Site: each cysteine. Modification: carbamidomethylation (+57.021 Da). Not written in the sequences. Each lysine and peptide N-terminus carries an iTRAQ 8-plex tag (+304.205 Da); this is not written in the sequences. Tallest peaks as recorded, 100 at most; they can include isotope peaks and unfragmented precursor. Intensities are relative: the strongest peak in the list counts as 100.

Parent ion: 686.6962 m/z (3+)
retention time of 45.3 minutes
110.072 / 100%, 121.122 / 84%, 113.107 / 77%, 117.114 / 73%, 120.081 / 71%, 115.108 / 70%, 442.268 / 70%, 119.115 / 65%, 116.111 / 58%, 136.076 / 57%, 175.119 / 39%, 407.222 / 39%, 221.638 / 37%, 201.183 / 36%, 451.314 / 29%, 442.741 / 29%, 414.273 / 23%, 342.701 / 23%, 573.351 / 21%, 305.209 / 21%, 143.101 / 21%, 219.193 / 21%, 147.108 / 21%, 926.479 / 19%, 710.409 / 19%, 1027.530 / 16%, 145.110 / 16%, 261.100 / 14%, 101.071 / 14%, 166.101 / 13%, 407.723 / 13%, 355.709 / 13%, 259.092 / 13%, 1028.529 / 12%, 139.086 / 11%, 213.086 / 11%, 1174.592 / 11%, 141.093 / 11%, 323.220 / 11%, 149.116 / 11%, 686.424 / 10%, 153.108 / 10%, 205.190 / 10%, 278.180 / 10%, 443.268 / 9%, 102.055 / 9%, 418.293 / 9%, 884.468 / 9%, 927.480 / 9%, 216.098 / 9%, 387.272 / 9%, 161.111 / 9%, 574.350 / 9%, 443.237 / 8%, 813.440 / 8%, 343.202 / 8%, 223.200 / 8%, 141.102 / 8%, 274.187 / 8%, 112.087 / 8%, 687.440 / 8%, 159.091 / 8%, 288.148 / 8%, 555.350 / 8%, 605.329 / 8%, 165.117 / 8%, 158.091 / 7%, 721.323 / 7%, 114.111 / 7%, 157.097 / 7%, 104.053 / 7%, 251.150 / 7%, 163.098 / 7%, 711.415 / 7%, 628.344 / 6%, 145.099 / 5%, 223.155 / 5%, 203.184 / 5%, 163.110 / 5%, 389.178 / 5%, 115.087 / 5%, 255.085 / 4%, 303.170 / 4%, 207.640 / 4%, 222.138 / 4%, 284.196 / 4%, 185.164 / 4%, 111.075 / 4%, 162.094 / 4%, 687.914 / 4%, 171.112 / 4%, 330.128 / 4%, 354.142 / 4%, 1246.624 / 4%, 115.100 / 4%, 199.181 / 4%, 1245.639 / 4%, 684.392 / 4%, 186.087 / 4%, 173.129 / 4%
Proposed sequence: HLEEAFTSEHWLVR
Probability: 99%
Modified residues: only the fixed ones
Molecular formula: C87[13C]7H140N25[15N]O26
Precursor mass error: +1.5 ppm
Share of listed intensity explained: 65%
Bond coverage: 12 of 13
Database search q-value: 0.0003
Neutral mass: 2057.067 Da
Order not fixed by the main ion series: S8-E9
Ion assignments: 102.055 (E immonium); 110.072 (H immonium); 111.075 (H immonium iso1); 112.087 (R-NH3 immonium); 113.107 (reporter ion); 114.111 (reporter ion); 115.108 (reporter ion); 116.111 (reporter ion); 117.114 (reporter ion); 119.115 (reporter ion); 121.122 (reporter ion); 158.091 (y(1)-NH3); 159.091 (W immonium); 175.119 (y(1)); 221.638 (b(1)²⁺); 222.138 (b(1)²⁺ iso1); 259.092 (internal EE); 274.187 (y(2)); 278.180 (b(2)²⁺); 305.209 (tag ion); 330.128 (internal EEA); 342.701 (b(3)²⁺); 343.202 (b(3)²⁺ iso1); 354.142 (internal SEH); 355.709 (y(5)²⁺); 387.272 (y(3)); 407.222 (b(4)²⁺); 407.723 (b(4)²⁺ iso1); 414.273 (a(1)); 442.268 (b(1)); 442.741 (b(5)²⁺); 443.268 (b(1) iso1); 555.350 (b(2)); 573.351 (y(4)); 574.350 (y(4) iso1); 684.392 (b(3)); 710.409 (y(5)); 711.415 (y(5) iso1); 813.440 (b(4)); 884.468 (b(5)); 926.479 (y(7)); 927.480 (y(7) iso1); 1027.530 (y(8)); 1028.529 (y(8) iso1); 1174.592 (y(9)); 1245.639 (y(10))

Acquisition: The peptides result from digestion with trypsin. Analysis was carried out on Q Exactive.